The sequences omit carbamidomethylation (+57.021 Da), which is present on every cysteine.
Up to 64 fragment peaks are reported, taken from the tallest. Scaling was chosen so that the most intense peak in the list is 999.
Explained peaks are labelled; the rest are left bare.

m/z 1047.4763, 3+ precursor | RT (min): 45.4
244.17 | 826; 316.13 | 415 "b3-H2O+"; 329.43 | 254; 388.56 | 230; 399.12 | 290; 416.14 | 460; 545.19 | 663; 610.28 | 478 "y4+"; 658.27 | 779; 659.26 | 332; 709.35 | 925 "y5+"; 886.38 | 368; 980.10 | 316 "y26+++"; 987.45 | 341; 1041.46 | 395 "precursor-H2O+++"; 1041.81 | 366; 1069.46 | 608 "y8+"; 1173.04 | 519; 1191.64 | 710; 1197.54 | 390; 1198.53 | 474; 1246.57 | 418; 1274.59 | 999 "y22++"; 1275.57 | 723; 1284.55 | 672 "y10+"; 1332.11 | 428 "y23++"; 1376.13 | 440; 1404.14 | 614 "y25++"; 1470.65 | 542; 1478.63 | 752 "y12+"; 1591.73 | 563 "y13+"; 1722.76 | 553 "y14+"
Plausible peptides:
1. TTMGSDGFSGLNHIMIGHSQMNDVCFQR, good
Mods: only the fixed ones | Molecular formula: C130H202N40O43S4 | Precursor mass error: +10.8 ppm | Matched intensity: 46% | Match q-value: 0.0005 | Protein's organism: Influenza B | Measured neutral mass: 3139.407 Da | Order not shown by the fragments: G4-S5, G7-I14, G17-H18, S19-Q20, M21-D23, C25-R28

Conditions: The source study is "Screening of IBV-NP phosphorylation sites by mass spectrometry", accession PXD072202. Species in the dataset: Influenza B virus and Influenza B virus (B/Yamanashi/61/2008). Sample details: strain: B/Yamanashi/61/2008; extract: in-gel tryptic digest. Enzyme: trypsin. Which instrument? Q Exactive.